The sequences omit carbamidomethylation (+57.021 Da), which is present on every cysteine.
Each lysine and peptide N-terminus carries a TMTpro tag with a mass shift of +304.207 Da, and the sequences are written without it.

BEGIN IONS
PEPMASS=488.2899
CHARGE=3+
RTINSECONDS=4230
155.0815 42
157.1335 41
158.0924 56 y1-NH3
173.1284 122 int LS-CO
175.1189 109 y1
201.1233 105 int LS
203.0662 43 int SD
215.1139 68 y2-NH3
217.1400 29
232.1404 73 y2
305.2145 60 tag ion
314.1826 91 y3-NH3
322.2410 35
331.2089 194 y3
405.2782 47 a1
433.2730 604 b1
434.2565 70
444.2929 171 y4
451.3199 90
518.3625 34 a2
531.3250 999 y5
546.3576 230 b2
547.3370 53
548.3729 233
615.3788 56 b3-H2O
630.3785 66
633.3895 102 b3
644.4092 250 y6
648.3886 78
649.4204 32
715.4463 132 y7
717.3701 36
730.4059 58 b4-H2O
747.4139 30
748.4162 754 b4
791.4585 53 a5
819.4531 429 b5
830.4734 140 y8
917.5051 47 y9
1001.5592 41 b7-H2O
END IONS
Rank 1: QLSDAISIVGR
Chance of being right: 99%
Bonds covered: 10 of 10; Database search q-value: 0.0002; Protein: Exportin-2 (Cse1l, A0ABK0L107); Protein positions: 110-120; Protein's organism: Rattus norvegicus; Precursor neutral mass: 1461.848 Da; Residues the ladder does not order: none

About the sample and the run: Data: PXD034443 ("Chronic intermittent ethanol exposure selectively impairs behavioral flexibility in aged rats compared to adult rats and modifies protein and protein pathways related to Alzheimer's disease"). organism=Rattus norvegicus. Sample details: material: hippocampus; time: aged (70 weeks old at start); tmt mix: ethanol gavage and water gavage rats; fraction: 7. The protein sample was treated with trypsin for digestion. The measurements were made on Q Exactive HF.